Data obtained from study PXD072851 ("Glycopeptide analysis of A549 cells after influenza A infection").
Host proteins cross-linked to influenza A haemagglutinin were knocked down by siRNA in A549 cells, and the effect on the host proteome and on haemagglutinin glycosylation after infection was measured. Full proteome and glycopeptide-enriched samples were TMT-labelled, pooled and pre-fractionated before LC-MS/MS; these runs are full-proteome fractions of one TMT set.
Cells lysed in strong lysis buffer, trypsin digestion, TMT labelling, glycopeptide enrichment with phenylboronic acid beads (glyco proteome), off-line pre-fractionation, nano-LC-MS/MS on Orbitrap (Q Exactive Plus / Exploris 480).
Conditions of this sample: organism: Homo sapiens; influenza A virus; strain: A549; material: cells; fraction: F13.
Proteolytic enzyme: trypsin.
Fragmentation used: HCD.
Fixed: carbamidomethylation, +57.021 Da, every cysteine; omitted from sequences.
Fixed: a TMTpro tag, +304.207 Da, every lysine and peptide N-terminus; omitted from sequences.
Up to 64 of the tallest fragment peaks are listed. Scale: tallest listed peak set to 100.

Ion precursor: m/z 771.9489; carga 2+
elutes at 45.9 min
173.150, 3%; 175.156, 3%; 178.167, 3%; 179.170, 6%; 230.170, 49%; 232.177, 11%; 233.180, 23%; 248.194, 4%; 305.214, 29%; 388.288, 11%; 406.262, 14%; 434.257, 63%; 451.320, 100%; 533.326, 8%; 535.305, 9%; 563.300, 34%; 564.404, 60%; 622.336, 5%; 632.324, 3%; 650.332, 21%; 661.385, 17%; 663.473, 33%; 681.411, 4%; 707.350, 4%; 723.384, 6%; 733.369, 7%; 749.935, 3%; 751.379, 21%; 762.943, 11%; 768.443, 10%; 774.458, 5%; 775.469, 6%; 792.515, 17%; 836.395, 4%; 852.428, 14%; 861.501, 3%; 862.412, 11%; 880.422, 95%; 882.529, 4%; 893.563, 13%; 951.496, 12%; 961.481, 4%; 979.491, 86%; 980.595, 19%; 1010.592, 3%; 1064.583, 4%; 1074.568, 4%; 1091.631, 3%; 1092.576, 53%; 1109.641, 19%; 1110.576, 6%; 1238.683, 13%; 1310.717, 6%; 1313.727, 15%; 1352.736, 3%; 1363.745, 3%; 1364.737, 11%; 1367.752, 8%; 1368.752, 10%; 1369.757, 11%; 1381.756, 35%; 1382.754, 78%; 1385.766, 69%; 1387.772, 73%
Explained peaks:
mz,ion
305.214,cleaved tag
406.262,a1
434.257,b1
451.320,y1
535.305,a2
563.300,b2
564.404,y2
622.336,a3
632.324,b3-H2O
650.332,b3
663.473,y3
723.384,a4
733.369,b4-H2O
751.379,b4
762.943,precursor-H2O^2
792.515,y4
852.428,a5
862.412,b5-H2O
880.422,b5
893.563,y5
951.496,a6
961.481,b6-H2O
979.491,b6
980.595,y6
1064.583,a7
1074.568,b7-H2O
1091.631,y7-H2O
1092.576,b7
1109.641,y7
Match: EESTEVLK - 99%
Modifications: only the fixed ones | Monoisotopic mass: 1541.8798 Da | Mass error: +2.2 ppm | Backbone bonds with an ion: 7 of 7 | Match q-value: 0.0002 | Protein's organism: Homo sapiens | Precursor neutral mass: 1541.883 Da